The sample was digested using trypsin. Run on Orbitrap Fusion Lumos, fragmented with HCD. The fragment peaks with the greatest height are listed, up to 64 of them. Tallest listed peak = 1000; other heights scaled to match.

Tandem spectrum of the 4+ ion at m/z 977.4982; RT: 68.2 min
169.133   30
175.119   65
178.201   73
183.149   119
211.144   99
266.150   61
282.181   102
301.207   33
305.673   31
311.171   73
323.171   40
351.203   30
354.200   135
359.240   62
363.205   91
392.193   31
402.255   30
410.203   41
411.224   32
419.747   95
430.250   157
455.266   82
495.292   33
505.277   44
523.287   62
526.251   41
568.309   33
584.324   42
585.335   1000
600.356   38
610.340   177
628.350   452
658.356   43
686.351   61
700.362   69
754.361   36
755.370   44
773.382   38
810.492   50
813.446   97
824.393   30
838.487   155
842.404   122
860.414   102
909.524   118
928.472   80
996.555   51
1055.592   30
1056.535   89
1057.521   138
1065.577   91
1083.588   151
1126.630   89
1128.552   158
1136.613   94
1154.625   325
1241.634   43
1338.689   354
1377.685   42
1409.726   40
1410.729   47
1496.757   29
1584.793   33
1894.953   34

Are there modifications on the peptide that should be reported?
Yes, list a TMT 6/10/11-plex tag on the N-terminus.

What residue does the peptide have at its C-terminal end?
Arginine (R).

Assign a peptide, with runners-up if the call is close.
(+229.16)-AEPTPLASSAPPAGSLYSSPVNSSAPLAEDIDPELAR [99%]

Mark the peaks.
ion	m/z
y5	585.335
b4	628.350
y12	1338.689
b10	1154.625
b4-H2O	610.340
y10	1128.552
b2	430.250
b6	838.487
b9	1083.588
y9	1057.521
int PL-CO	183.149
b7	909.524
int PLA	282.181
int PL	211.144
y7	813.446
b10-H2O	1136.613
b9-H2O	1065.577
a10	1126.630
y8	928.472
int PVN	311.171
y6	700.362
y1	175.119
y3	359.240
int PPAGSL	523.287
int APP	266.150
b8	996.555
a6	810.492
y13 iso1	1410.729
y11	1241.634
int PLAED	526.251
int PPAGS	410.203
y13	1409.726
int PPAG	323.171
a4	600.356
b1	301.207
y5-NH3	568.309
int PLAE	411.224
a2	402.255
a9	1055.592
y14	1496.757